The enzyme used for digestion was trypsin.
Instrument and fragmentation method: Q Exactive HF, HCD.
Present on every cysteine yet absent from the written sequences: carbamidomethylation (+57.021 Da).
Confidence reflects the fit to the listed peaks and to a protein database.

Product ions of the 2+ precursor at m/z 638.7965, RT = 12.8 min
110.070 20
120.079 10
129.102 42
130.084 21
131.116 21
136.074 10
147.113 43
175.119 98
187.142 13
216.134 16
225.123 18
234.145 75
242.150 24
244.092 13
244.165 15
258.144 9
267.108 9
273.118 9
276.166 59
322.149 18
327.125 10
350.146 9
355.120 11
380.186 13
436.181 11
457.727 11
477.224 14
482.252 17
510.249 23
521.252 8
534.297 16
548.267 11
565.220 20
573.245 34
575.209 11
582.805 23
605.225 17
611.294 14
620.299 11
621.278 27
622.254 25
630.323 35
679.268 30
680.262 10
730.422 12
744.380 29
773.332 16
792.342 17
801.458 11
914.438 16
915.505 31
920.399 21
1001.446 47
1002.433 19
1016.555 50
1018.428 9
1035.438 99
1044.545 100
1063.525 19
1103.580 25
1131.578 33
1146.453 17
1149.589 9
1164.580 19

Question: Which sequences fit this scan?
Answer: IQN[+0.9840]GALNCEEK (confidence 0.99)

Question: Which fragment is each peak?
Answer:
| m/z | ion |
|---|---|
| 129.102 | y1-H2O |
| 130.084 | y1-NH3 |
| 147.113 | y1 |
| 225.123 | b2-NH3 |
| 242.150 | b2 |
| 244.092 | internal-N[+0.9840]GA |
| 258.144 | y2-H2O |
| 565.220 | y4 |
| 573.245 | y10-H2O++ |
| 679.268 | y5 |
| 792.342 | y6 |
| 920.399 | y8 |
| 1001.446 | b9 |
| 1018.428 | y9-NH3 |
| 1035.438 | y9 |
| 1146.453 | y10-NH3 |

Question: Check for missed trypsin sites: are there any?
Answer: None.

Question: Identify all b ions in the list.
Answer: b2 and b9.

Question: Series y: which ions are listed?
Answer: y1, y4, y5, y6, y8 and y9.

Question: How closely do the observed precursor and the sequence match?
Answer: Taking 638.7955 as the calculated m/z, the error equals +1.5 ppm.